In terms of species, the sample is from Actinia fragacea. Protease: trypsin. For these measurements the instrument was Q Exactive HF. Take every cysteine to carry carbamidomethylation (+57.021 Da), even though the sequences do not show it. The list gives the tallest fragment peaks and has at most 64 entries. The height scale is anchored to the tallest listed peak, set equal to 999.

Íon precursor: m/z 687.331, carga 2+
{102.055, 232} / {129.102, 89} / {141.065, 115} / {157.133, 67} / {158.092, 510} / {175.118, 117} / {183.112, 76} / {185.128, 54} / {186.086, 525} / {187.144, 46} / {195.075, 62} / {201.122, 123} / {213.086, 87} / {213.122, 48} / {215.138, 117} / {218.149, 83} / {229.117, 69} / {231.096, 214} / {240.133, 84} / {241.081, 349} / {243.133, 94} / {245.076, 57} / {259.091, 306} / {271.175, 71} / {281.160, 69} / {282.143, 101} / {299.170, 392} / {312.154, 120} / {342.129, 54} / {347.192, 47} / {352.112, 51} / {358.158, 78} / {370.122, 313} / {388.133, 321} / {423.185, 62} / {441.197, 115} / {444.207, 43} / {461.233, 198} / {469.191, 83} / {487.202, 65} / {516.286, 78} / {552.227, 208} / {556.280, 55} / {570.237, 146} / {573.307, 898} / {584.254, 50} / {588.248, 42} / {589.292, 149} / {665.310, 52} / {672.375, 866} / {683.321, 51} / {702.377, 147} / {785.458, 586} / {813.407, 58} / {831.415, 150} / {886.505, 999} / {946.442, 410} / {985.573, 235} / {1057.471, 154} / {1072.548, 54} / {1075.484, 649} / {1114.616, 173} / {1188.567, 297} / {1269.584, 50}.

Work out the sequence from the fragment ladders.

The precursor, m/z 687.331 with charge state 2+, has neutral mass 1372.647 Da.

y series read C-terminus first; origin at water plus a proton (19.018):
y2 218.149: +199.131 = a gap consistent with A + K
y3 347.192: +129.043 = E
y4 461.233: +114.041 = N
y5 589.292: +128.059 = Q
y6 702.377: +113.085 = L/I
y7 831.415: +129.038 = E
y8 946.442: +115.027 = D
y9 1075.484: +129.042 = E
y10 1188.567: +113.083 = L/I
The last y ion falls 185.09 short of MH+, which corresponds to a gap consistent with A + N, or G + Q

b series | from N-terminus | start H+ (1.007):
b2 186.086: +185.079 = a gap consistent with A + N, or G + Q
b3 299.170: +113.084 = L/I

These steps get as far as {185.079}LEDELQNE{199.131}, leaving the gaps open. L is written for L/I.

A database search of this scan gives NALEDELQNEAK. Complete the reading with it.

NA accounts for the 185.079 gap (calc. 185.080).
AK accounts for the 199.131 gap (calc. 199.132).
The peptide's calculated mass is 1372.647 Da.

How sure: 99%
Fragment annotation: 1075.484 y9, 186.086 b2, 158.092 a2, 946.442 y8, 299.170 b3, 1188.567 y10, 102.055 E immonium, 461.233 y4, 1057.471 y9-H2O, 831.415 y7, 589.292 y5, 702.377 y6, 201.122 y2-NH3, 282.143 b3-NH3, 129.102 y1-H2O, 218.149 y2, 358.158 int LED, 271.175 a3, 281.160 b3-H2O, 487.202 int LEDE, 813.407 y7-H2O, 347.192 y3, 444.207 y4-NH3